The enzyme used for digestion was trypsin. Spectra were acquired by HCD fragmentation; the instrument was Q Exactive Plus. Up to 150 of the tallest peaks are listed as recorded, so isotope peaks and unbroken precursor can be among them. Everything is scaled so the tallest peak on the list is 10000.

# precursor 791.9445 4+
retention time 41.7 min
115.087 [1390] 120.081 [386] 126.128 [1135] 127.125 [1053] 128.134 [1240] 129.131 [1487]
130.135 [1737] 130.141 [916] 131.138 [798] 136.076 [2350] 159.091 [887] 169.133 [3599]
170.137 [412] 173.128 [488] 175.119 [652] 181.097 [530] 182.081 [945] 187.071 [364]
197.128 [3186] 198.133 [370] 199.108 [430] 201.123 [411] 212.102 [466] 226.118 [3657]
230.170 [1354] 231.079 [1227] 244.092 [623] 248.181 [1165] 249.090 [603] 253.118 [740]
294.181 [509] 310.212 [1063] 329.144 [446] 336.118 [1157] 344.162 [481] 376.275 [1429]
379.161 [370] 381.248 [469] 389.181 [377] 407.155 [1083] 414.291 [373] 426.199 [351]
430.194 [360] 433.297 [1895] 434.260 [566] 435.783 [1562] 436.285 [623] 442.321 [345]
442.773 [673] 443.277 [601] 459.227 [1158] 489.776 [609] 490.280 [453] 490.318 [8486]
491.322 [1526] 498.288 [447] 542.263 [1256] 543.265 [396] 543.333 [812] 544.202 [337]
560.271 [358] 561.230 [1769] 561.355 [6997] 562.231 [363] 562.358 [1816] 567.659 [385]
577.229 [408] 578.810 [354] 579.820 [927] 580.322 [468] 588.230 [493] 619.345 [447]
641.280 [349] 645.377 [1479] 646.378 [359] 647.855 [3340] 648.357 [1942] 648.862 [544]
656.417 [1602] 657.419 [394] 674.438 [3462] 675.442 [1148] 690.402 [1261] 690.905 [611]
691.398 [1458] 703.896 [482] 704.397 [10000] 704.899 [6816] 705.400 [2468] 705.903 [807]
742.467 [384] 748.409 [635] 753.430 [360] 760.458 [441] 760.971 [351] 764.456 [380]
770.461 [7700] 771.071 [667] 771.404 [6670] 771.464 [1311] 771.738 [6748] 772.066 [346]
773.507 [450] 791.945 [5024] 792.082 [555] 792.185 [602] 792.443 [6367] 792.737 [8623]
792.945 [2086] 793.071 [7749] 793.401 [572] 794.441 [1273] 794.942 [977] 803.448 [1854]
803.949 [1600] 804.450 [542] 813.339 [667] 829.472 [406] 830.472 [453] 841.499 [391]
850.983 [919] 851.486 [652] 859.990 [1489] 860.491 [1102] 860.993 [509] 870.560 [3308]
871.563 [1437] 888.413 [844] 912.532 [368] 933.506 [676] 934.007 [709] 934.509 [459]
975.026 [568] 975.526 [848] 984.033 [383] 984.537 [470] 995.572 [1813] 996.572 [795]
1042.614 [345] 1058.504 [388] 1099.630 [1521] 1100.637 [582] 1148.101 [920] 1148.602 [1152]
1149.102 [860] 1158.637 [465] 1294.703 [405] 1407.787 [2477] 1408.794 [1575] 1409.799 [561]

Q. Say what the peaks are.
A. tag reporter = 126.128, tag reporter = 127.125, tag reporter = 128.134, tag reporter = 129.131, tag reporter = 130.135, tag reporter = 130.141, tag reporter = 131.138, immonium Y = 136.076, internal PV-CO = 169.133, internal PV-CO isotope = 170.137, internal TV-CO = 173.128, internal PT-H2O = 181.097, internal PV = 197.128, internal PV isotope = 198.133, internal PT = 199.108, internal TV = 201.123, whole tag = 230.170, internal M[Oxidation]T-H2O = 231.079, internal M[Oxidation]T = 249.090, internal PVI = 310.212, internal VGGD = 329.144, y(1) = 376.275, internal PVIA = 381.248, y(2) = 433.297, y(7)^2+ = 435.783, y(7)^2+ isotope = 436.285, internal PTIM[Oxidation] = 459.227, y(3) = 490.318, y(3) isotope = 491.322, internal PTIM[Oxidation]T = 560.271, y(4) = 561.355, y(4) isotope = 562.358, b(6)^2+ = 619.345, b(7)^2+ = 647.855, b(7)^2+ isotope = 648.357, b(7)^2+ 2nd isotope = 648.862, y(5) = 674.438, y(5) isotope = 675.442, b(8)^2+ = 704.397, b(8)^2+ isotope = 704.899, b(8)^2+ 2nd isotope = 705.400, b(8)^2+ 3rd isotope = 705.903, y(6) = 773.507, prec^4+ = 791.945, b(10)-H2O^2+ = 794.441, b(10)-H2O^2+ isotope = 794.942, b(10)^2+ = 803.448, b(10)^2+ isotope = 803.949, b(10)^2+ 2nd isotope = 804.450, b(11)-H2O^2+ = 850.983, b(11)-H2O^2+ isotope = 851.486, b(11)^2+ = 859.990, b(11)^2+ isotope = 860.491, b(11)^2+ 2nd isotope = 860.993, y(7) = 870.560, y(7) isotope = 871.563, b(12)^2+ = 933.506, b(12)^2+ isotope = 934.007, b(12)^2+ 2nd isotope = 934.509, b(13)-H2O^2+ = 975.026, b(13)-NH3^2+ = 975.526, b(13)^2+ = 984.033, b(13)^2+ isotope = 984.537, y(9) = 1042.614, y(10) = 1099.630, y(10) isotope = 1100.637, b(17)^2+ = 1148.101, b(17)^2+ isotope = 1148.602, b(17)^2+ 2nd isotope = 1149.102, b(7) = 1294.703, b(8) = 1407.787, b(8) isotope = 1408.794, b(8) 2nd isotope = 1409.799

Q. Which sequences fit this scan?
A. [TMT6plex]-K[TMT6plex]YTEEQGIPTIM[Oxidation]TVGGDPVIAGGK[TMT6plex] [99%]